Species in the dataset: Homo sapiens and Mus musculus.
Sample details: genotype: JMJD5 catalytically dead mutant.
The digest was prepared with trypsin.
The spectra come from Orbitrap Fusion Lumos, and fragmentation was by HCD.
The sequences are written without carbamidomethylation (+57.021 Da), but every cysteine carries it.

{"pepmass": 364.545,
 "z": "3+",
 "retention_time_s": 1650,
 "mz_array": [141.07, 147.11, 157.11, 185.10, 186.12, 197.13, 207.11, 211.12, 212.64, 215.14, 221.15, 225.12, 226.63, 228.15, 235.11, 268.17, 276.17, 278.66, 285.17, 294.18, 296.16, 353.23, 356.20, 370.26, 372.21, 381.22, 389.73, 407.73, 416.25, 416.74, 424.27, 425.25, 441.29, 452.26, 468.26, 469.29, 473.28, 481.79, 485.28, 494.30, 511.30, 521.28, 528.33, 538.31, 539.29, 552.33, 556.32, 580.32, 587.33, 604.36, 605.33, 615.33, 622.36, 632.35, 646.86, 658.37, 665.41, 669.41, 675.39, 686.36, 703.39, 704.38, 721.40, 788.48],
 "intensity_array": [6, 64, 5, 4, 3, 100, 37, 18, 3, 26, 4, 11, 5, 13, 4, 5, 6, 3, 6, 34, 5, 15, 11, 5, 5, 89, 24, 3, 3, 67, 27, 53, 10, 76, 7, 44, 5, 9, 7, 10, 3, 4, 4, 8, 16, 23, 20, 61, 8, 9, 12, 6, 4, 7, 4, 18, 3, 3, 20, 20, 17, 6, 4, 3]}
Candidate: ELARQISFK
How sure: 99%
Modifications: none
Molecular formula: C49H82N14O14
Calculated monoisotopic mass: 1090.6135 Da
Share of listed intensity explained: 62%
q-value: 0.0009
Precursor neutral mass: 1090.613 Da
Order taken from the database: none
Identified fragments:
y_1	147.11
int SF-CO	207.11
a_2	215.14
b_2-H2O	225.12
b_4-H2O++	226.63
int AR	228.15
int SF	235.11
y_2-H2O	276.17
int RQ	285.17
y_2	294.18
b_3-H2O	296.16
int ARQ	356.20
y_3	381.22
y_6++	389.73
y_7-H2O++	416.25
y_7-NH3++	416.74
y_7++	425.25
b_4-H2O	452.26
int LARQ	469.29
y_8-NH3++	473.28
y_8++	481.79
int RQIS	485.28
y_4	494.30
b_5-H2O	580.32
y_5-NH3	605.33
y_5	622.36